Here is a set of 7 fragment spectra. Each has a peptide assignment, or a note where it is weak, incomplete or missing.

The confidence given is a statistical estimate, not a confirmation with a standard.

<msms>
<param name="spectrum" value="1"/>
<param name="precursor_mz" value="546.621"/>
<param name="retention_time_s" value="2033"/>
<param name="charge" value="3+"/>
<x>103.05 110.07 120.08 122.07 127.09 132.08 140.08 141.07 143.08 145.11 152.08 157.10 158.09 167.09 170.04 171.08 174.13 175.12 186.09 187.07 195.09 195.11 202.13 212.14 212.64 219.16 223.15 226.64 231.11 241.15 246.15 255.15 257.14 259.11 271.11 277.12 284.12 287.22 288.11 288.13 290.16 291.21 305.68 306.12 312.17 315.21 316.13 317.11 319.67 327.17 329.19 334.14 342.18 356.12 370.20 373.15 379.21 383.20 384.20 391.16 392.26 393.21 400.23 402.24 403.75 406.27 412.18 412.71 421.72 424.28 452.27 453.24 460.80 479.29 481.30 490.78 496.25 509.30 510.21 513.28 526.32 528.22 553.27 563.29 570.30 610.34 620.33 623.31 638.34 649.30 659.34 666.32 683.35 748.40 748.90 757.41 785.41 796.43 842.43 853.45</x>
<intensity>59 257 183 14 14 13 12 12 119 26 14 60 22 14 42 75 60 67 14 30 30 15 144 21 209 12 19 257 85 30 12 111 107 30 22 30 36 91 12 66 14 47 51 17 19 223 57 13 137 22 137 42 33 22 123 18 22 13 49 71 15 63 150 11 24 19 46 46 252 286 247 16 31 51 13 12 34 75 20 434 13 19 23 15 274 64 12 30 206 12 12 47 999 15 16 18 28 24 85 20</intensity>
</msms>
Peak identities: 175.12 -> y1 +R; 329.19 -> y3 +GP; 400.23 -> y4 +A; 513.28 -> y5 +P[+15.9949]; 257.14 -> y5²⁺; 570.30 -> y6 +G; 683.35 -> y7 +P[+15.9949]; 342.18 -> y7²⁺; 796.43 -> y8 +L; 853.45 -> y9 +G; 202.13 -> b1 +[+144.1021]-G; 315.21 -> b2 +L; 452.27 -> b3 +H; 226.64 -> b3²⁺; 509.30 -> b4 +G; 255.15 -> b4²⁺; 638.34 -> b5 +E; 319.67 -> b5²⁺; 785.41 -> b6 +F; 393.21 -> b6²⁺; 842.43 -> b7 +G; 421.72 -> b7²⁺; 563.29 -> b10²⁺ +LP[+15.9949]G; 158.09 -> y1-NH3; 312.17 -> y3-NH3; 383.20 -> y4-NH3; 496.25 -> y5-NH3; 553.27 -> y6-NH3; 666.32 -> y7-NH3; 246.15 -> b4-H2O²⁺; 620.33 -> b5-H2O; 384.20 -> b6-H2O²⁺; 412.71 -> b7-H2O²⁺; 174.13 -> a1; 287.22 -> a2; 424.28 -> a3; 481.30 -> a4; 610.34 -> a5; 757.41 -> a6; 143.08 -> int. P[+15.9949]G-CO; 167.09 -> int. HG-CO; 171.08 -> int. P[+15.9949]G; 187.07 -> int. GE; 195.09 -> int. HG; 259.11 -> int. EF-H2O; 277.12 -> int. EF; 284.12 -> int. P[+15.9949]GP[+15.9949]; 316.13 -> int. GEF-H2O; 334.14 -> int. GEF; 391.16 -> int. GEFG; 412.18 -> int. P[+15.9949]GP[+15.9949]AG; 110.07 -> immonium H; 120.08 -> immonium F; 145.11 -> cleaved tag
Best candidate: [+144.1021]-GLHGEFGLP[+15.9949]GP[+15.9949]AGPR (90%)
Calculated mass: 1636.8443 Da | Matched intensity: 81% | Bond coverage: 13 of 14 | Protein match: Collagen alpha-2(I) chain (COL1A2, P08123) | Taxon: Homo sapiens | Order not shown by the fragments: G13-P14

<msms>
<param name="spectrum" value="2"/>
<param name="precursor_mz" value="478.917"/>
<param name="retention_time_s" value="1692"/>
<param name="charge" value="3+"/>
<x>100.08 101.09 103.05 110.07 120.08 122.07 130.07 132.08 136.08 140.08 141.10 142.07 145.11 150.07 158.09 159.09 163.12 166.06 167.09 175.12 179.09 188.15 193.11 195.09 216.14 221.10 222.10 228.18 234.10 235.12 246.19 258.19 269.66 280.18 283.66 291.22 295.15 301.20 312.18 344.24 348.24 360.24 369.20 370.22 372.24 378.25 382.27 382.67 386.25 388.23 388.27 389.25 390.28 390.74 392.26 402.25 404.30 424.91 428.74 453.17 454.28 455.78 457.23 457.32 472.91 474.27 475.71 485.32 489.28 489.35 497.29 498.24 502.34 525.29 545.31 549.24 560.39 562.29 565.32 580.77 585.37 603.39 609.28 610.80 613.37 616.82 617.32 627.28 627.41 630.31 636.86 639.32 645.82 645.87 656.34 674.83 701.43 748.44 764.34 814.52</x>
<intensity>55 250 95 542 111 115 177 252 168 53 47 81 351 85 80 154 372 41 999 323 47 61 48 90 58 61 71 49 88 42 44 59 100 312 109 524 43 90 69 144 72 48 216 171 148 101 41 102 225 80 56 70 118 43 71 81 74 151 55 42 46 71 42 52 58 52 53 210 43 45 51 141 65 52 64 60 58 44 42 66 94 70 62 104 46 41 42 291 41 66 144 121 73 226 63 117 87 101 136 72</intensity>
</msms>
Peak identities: 175.12 -> y1 +R; 312.18 -> y2 +H; 498.24 -> y3 +E[+57.0215]; 627.28 -> y4 +E; 764.34 -> y5 +H; 382.67 -> y5²⁺; 475.71 -> y6²⁺ +W; 258.19 -> b1 +[+144.1021]-I; 386.25 -> b2 +Q; 485.32 -> b3 +V; 562.29 -> b7²⁺; 158.09 -> y1-NH3; 295.15 -> y2-NH3; 609.28 -> y4-H2O; 580.77 -> y8-NH3²⁺; 457.32 -> a3; 472.91 -> p-H2O³⁺; 453.17 -> int. HEE[+57.0215]; 110.07 -> immonium H; 159.09 -> immonium W; 145.11 -> cleaved tag
Best candidate: [+144.1021]-IQVWHEE[+57.0215]HR (45%); or [+144.1021]-IQVWHEEH[+57.0215]R (25%)

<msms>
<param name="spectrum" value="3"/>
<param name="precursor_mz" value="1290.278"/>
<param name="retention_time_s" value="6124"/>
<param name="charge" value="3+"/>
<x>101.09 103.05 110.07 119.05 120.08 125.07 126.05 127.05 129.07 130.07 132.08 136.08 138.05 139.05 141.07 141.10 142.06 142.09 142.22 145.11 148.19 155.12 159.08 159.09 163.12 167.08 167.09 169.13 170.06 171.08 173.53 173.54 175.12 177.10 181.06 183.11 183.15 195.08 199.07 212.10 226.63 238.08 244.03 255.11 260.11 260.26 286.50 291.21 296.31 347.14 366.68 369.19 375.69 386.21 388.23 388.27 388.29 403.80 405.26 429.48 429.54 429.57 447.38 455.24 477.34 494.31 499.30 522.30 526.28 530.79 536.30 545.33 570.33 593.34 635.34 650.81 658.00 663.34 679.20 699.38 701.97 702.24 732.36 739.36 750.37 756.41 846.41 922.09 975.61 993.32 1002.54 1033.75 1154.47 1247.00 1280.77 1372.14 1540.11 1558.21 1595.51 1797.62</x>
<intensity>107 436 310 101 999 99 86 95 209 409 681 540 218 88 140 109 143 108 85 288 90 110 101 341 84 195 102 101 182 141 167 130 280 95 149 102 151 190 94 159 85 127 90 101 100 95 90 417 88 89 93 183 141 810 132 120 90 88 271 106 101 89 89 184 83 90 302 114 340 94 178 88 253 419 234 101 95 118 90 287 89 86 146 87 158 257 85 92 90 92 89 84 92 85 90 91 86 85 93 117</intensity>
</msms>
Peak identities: 175.12 -> y1 +R; 386.21 -> y3 +PN; 499.30 -> y4 +L; 570.33 -> y5 +A; 699.38 -> y6 +E; 455.24 -> b2 +[+144.1021]-YF; 526.28 -> b3 +A; 663.34 -> b4 +H; 750.37 -> b5 +S; 375.69 -> b5²⁺; 369.19 -> y3-NH3; 732.36 -> b5-H2O; 366.68 -> b5-H2O²⁺; 635.34 -> a4; 110.07 -> immonium H; 120.08 -> immonium F; 136.08 -> immonium Y; 159.09 -> immonium W; 145.11 -> cleaved tag
Best candidate: [+144.1021]-YFAHSILTVSEEEWNTGETYTC[+57.0215]VVAHEALPNR as its M+1 isotope (50%); or [+144.1021]-YFAHSILTVSEEEWN[+0.9840]TGETYTC[+57.0215]VVAHEALPNR (40%)
Protein match: Immunoglobulin heavy constant mu (IGHM, P01871) | Taxon: Homo sapiens

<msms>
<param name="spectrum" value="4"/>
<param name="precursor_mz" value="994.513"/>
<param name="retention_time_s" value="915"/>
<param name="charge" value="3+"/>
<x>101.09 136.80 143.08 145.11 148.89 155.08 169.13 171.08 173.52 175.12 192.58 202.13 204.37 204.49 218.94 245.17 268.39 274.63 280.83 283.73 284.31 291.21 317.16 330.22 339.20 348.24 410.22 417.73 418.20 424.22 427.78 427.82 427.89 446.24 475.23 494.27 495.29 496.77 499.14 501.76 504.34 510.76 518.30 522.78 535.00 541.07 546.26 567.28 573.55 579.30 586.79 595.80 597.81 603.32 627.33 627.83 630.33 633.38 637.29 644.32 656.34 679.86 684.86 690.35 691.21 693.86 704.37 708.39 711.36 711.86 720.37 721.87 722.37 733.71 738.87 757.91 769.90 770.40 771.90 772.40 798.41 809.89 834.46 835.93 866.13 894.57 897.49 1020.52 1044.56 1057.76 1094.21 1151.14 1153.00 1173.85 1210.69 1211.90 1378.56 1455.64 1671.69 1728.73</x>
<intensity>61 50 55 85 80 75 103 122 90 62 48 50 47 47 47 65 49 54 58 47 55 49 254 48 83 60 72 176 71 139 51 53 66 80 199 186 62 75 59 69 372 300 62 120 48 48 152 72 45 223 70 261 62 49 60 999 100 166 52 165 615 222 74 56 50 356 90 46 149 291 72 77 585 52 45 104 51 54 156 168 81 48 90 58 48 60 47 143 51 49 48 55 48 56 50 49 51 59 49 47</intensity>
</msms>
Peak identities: nothing assigned
Best candidate: no peptide assigned

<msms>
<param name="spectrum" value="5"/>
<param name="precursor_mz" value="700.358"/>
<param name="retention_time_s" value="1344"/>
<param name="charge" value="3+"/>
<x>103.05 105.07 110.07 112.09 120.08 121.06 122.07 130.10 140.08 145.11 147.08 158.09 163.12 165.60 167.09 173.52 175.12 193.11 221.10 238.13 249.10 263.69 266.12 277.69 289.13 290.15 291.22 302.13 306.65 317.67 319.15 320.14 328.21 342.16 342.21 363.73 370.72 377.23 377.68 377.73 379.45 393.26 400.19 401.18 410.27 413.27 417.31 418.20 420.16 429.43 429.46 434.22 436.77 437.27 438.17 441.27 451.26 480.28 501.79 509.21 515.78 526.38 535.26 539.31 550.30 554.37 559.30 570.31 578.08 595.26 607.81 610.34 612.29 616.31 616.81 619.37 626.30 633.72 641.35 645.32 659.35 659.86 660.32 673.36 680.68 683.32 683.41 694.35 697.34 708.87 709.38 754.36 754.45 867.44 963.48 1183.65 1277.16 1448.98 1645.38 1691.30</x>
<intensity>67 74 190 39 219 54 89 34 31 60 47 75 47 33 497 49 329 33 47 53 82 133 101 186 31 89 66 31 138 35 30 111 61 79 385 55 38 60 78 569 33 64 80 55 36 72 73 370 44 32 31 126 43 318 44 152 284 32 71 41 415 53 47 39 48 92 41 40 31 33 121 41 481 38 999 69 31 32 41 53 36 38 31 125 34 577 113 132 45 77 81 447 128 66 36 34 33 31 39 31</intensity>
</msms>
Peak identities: 175.12 -> y1 +R; 290.15 -> y2 +D; 418.20 -> y3 +Q; 612.29 -> y4 +H[+57.0215]; 306.65 -> y4²⁺; 683.32 -> y5 +A; 342.16 -> y5²⁺; 754.36 -> y6 +A; 377.68 -> y6²⁺; 867.44 -> y7 +L; 434.22 -> y7²⁺; 535.26 -> y9²⁺ +SD; 417.31 -> b1 +[+144.1021]-K[+144.1021]; 554.37 -> b2 +H; 277.69 -> b2²⁺; 683.41 -> b3 +E; 342.21 -> b3²⁺; 754.45 -> b4 +A; 377.73 -> b4²⁺; 451.26 -> b5²⁺ +F; 515.78 -> b6²⁺ +E; 559.30 -> b7²⁺ +S; 616.81 -> b8²⁺ +D; 673.36 -> b9²⁺ +L; 708.87 -> b10²⁺ +A; 158.09 -> y1-NH3; 400.19 -> y3-H2O; 401.18 -> y3-NH3; 595.26 -> y4-NH3; 550.30 -> b7-H2O²⁺; 607.81 -> b8-H2O²⁺; 526.38 -> a2; 694.35 -> p-H2O³⁺; 238.13 -> int. AH[+57.0215]-CO; 266.12 -> int. AH[+57.0215]; 438.17 -> int. H[+57.0215]QD; 509.21 -> int. AH[+57.0215]QD; 110.07 -> immonium H; 112.09 -> immonium R-NH3; 120.08 -> immonium F; 709.38 -> b10²⁺+i
Best candidate: [+144.1021]-K[+144.1021]HEAFESDLAAH[+57.0215]QDR (90%)
Calculated mass: 2098.0435 Da | Matched intensity: 68% | Bond coverage: 14 of 14 | Order not shown by the fragments: none

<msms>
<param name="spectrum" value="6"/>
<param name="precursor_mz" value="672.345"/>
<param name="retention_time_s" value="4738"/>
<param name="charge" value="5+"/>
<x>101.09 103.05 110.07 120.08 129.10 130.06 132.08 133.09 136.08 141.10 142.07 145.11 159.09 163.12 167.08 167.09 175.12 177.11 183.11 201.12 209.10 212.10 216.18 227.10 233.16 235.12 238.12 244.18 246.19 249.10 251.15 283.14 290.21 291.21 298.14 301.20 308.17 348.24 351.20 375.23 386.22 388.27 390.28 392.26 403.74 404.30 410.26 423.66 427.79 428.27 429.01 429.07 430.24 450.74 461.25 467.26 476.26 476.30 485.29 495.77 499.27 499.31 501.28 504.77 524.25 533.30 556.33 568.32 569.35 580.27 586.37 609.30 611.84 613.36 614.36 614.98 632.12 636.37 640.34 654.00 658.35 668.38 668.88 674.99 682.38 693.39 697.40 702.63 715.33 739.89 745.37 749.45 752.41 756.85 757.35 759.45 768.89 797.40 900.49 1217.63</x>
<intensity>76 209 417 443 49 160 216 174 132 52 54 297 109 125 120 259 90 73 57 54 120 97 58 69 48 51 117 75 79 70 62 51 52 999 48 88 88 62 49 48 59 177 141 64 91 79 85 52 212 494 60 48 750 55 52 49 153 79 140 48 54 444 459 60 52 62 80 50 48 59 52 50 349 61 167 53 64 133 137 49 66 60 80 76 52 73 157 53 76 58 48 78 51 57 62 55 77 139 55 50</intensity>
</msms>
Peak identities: 291.21 -> y1 +K[+144.1021]; 428.27 -> y2 +H; 499.31 -> y3 +A; 636.37 -> y4 +H; 749.45 -> y5 +L; 375.23 -> y5²⁺; 476.26 -> y7²⁺ +SD; 568.32 -> y9²⁺ +AL; 611.84 -> y10²⁺ +S; 668.38 -> y11²⁺ +L; 244.18 -> b1 +[+144.1021]-V; 430.24 -> b3 +AD; 501.28 -> b4 +A; 614.36 -> b5 +L; 900.49 -> b8 +TNA; 682.38 -> b12²⁺; 739.89 -> b13²⁺ +D; 797.40 -> b14²⁺ +D; 410.26 -> y2-H2O; 467.26 -> y7-H2O²⁺; 752.41 -> y13-NH3²⁺; 697.40 -> b6-H2O; 216.18 -> a1; 586.37 -> a5; 183.11 -> int. LS-H2O; 201.12 -> int. LS; 209.10 -> int. HA; 212.10 -> int. PN; 251.15 -> int. LH; 283.14 -> int. PNA; 110.07 -> immonium H; 145.11 -> cleaved tag; 668.88 -> y11²⁺+i
Best candidate: [+144.1021]-VADALTNAVAH[+57.0215]VDDM[+15.9949]PNALSALSDLHAHK[+144.1021] (40%); or [+144.1021]-VADALTNAVAH[+57.0215]VDDMP[+15.9949]NALSALSDLHAHK[+144.1021] (30%)

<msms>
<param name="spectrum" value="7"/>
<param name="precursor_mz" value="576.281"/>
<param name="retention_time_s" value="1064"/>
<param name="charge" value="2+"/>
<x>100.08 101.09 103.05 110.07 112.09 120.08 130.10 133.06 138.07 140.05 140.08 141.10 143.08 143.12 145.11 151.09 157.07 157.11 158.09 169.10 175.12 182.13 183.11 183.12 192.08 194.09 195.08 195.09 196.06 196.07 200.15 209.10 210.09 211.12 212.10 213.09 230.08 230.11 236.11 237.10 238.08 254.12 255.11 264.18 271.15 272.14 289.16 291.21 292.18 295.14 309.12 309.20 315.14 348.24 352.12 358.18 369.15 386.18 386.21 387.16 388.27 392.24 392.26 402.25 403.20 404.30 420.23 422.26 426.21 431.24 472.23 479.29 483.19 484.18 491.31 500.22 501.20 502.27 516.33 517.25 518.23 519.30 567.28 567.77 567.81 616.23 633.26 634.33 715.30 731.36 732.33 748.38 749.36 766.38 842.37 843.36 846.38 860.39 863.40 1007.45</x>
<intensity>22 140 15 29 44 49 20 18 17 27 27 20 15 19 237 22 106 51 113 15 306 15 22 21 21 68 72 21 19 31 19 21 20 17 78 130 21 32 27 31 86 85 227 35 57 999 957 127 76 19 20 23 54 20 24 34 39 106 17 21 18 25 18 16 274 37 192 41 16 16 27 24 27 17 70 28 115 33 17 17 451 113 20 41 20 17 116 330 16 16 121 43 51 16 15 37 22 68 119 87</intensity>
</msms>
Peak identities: 175.12 -> y1 +R; 289.16 -> y2 +N; 518.23 -> y4 +NN[+0.9840]; 633.26 -> y5 +D; 732.33 -> y6 +V; 860.39 -> y7 +Q; 292.18 -> b1 +[+144.1021]-F; 420.23 -> b2 +Q; 519.30 -> b3 +V; 634.33 -> b4 +D; 748.38 -> b5 +N; 863.40 -> b6 +N[+0.9840]; 157.11 -> y1-H2O; 158.09 -> y1-NH3; 271.15 -> y2-H2O; 272.14 -> y2-NH3; 386.18 -> y3-H2O; 387.16 -> y3-NH3; 500.22 -> y4-H2O; 501.20 -> y4-NH3; 616.23 -> y5-NH3; 715.30 -> y6-NH3; 842.37 -> y7-H2O; 843.36 -> y7-NH3; 846.38 -> b6-NH3; 264.18 -> a1; 392.24 -> a2; 491.31 -> a3; 567.28 -> p-H2O²⁺; 567.77 -> p-NH3²⁺; 230.08 -> int. DN; 112.09 -> immonium R-NH3; 120.08 -> immonium F; 145.11 -> cleaved tag
Best candidate: [+144.1021]-FQVDNN[+0.9840]NR (85%); or [+144.1021]-FQVDN[+0.9840]NNR (15%)
Calculated mass: 1150.5489 Da | Matched intensity: 65% | Bond coverage: 7 of 7 | Protein match: Alpha-2-macroglobulin (A2M, P01023) | Taxon: Homo sapiens | Order not shown by the fragments: none

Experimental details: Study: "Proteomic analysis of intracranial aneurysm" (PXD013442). The sample under study is from Homo sapiens. Sample details: material: brain vessel tissue; groups in itraq mix: control and three intracranial aneurysm subgroups (pooled). Proteolytic enzyme: trypsin. Instrument = LTQ Orbitrap; fragmentation = HCD.